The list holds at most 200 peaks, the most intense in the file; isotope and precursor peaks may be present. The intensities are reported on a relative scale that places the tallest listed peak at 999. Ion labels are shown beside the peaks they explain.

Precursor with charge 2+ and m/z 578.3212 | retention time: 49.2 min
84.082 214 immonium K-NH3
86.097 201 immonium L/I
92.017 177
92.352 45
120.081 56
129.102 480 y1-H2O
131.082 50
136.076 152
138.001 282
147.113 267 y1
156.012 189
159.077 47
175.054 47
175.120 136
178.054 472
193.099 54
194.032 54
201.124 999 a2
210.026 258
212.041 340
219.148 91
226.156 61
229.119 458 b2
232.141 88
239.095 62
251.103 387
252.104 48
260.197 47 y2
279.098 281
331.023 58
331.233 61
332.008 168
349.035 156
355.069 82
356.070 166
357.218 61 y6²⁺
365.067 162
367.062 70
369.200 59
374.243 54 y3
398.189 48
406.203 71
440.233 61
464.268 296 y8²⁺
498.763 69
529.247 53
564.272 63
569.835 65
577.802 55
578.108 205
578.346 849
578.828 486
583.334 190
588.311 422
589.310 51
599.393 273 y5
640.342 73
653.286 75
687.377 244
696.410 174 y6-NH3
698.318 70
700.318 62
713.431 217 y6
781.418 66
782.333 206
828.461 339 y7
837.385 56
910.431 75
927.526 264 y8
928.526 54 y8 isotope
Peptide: DIVDNPKNIK (99%)
PTMs: none
Formula: C50H86N14O17
Calculated mass: 1154.6295 Da
Error: -1.5 ppm
Matched intensity: 36%
Backbone bonds with an ion: 7 of 9
Protein: Probable TonB-dependent receptor (PA5505, Q9HT68)
Taxon: Pseudomonas aeruginosa
Neutral mass: 1154.628 Da
Stretches of unproven order: D1-I2, P6-K7

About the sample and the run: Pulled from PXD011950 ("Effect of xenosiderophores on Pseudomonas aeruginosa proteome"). The sample originates from Pseudomonas aeruginosa PAO1. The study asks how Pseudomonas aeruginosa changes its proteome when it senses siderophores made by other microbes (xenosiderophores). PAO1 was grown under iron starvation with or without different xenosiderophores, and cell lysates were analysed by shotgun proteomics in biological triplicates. Experimental condition: strain: PAO1; material: cell lysate; medium: iron-starvation medium. enzyme=trypsin. Run on Q Exactive.